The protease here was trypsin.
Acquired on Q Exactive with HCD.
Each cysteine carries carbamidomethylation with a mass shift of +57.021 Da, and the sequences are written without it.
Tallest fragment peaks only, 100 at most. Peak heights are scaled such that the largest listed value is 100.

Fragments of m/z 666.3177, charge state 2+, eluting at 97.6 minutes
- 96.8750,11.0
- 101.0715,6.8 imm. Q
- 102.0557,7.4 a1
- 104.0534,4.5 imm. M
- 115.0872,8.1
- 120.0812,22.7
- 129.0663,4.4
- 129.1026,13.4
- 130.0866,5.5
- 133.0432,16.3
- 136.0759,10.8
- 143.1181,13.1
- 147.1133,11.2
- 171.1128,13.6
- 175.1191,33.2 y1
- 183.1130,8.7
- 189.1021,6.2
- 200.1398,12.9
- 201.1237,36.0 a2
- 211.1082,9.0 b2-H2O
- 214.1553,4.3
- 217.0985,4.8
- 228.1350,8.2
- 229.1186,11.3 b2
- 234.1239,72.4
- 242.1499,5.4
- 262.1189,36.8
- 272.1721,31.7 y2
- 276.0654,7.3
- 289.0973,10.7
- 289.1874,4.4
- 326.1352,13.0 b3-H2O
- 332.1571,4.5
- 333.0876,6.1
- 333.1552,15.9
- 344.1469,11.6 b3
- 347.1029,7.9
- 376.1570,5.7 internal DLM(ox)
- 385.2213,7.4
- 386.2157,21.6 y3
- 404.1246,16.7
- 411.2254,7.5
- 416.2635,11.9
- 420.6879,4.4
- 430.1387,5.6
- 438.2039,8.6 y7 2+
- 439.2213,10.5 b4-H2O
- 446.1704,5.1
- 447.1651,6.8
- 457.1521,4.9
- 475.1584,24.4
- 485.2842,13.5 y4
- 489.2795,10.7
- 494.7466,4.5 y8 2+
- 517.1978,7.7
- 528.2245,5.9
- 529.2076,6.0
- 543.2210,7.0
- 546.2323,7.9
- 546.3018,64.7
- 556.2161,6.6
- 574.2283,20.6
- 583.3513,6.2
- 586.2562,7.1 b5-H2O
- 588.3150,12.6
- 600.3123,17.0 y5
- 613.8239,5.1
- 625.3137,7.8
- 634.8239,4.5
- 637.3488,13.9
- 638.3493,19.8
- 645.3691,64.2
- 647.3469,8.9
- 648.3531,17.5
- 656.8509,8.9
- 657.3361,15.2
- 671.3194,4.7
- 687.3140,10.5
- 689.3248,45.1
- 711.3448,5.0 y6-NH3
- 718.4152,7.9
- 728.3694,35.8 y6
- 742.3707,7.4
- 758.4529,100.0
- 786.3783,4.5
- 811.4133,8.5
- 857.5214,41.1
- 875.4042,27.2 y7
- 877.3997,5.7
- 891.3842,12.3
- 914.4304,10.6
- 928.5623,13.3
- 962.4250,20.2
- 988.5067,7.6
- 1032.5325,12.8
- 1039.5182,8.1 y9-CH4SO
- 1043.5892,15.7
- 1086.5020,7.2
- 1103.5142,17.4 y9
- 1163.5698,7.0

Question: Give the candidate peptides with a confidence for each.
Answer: EVDLM(ox)QDVNPR
Est. probability: 99%
Likely also present: RLDEIDGDLQR [z=2] - b3 at 385.2213; y3 at 416.2635; y5 at 588.3150; b6 at 742.3707